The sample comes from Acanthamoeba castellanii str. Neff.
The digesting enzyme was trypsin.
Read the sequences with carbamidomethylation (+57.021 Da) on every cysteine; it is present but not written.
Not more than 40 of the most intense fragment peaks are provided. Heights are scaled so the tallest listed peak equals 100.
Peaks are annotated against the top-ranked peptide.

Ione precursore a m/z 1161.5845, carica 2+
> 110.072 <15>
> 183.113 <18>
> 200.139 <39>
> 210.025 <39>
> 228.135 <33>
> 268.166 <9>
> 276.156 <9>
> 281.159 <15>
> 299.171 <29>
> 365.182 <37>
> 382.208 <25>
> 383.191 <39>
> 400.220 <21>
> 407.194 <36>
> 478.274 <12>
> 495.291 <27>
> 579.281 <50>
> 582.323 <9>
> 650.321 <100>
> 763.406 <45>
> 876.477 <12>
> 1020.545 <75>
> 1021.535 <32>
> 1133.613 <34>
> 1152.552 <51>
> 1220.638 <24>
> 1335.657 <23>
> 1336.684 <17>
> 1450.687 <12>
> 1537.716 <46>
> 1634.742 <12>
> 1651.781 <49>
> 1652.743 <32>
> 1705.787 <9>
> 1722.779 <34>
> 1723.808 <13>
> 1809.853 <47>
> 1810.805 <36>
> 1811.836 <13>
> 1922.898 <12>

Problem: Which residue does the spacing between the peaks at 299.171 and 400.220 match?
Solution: Observed 101.049, residue mass 101.048, matched to threonine (T).

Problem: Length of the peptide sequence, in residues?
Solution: Peptide length = 23 residues.

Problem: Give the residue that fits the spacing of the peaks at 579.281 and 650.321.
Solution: The gap comes to 71.040. The residue that fits is alanine (A), residue mass 71.037.

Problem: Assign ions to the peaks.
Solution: 276.156 [y2 +EK] | 407.194 [y3 +M] | 579.281 [y5 +TA] | 650.321 [y6 +A] | 763.406 [y7 +I] | 876.477 [y8 +L] | 1020.545 [y10 +GS] | 1133.613 [y11 +I] | 1220.638 [y12 +S] | 1335.657 [y13 +D] | 1450.687 [y14 +D] | 1537.716 [y15 +S] | 1651.781 [y16 +N] | 1809.853 [y18 +SA] | 228.135 [b2 +QV] | 299.171 [b3 +A] | 400.220 [b4 +T] | 1634.742 [y16-NH3] | 1705.787 [y17-NH3] | 281.159 [b3-H2O] | 382.208 [b4-H2O] | 383.191 [b4-NH3] | 495.291 [b5-H2O] | 582.323 [b6-H2O] | 200.139 [a2] | 1152.552 [parent-H2O++]

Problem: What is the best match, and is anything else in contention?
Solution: QVATLSANSDDSIGSLIATAMEK
Certainty: 99%

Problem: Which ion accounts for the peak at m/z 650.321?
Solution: m/z 650.321, ion y6, the last 6 residues (ATAMEK), charge 1+.